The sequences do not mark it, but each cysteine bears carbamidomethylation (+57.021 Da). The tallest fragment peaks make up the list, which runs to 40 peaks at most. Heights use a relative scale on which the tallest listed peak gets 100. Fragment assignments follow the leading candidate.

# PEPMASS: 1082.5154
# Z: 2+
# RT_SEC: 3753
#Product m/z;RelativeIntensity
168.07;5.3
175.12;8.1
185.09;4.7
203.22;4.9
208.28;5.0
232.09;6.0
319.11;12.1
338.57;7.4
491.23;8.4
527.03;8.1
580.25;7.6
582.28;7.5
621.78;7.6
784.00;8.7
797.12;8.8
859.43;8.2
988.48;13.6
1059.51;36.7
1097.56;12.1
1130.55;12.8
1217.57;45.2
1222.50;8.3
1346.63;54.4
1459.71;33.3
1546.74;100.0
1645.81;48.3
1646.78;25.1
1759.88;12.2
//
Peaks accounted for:
175.12	y1
232.09	internal-GSS
319.11	b3
859.43	y7
988.48	y8
1059.51	y9
1130.55	y10
1217.57	y11
1346.63	y12
1459.71	y13
1546.74	y14
1645.81	y15
Peptide candidates:
#1 (+43.01)-MGSSLVSIESAAESSFLSYR (very high, 99%)
Modifications: carbamylation on the N-terminus
Explained intensity: 73%
Bonds covered: 11 of 19
Order not shown by the fragments: M1-S3, S4-L5, S14-Y19

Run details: Origin (species): Homo sapiens. The sample: material: extracellular vesicles from monocyte-derived macrophages. Digestion of the proteins employed trypsin. The technique used to fragment the peptides was HCD.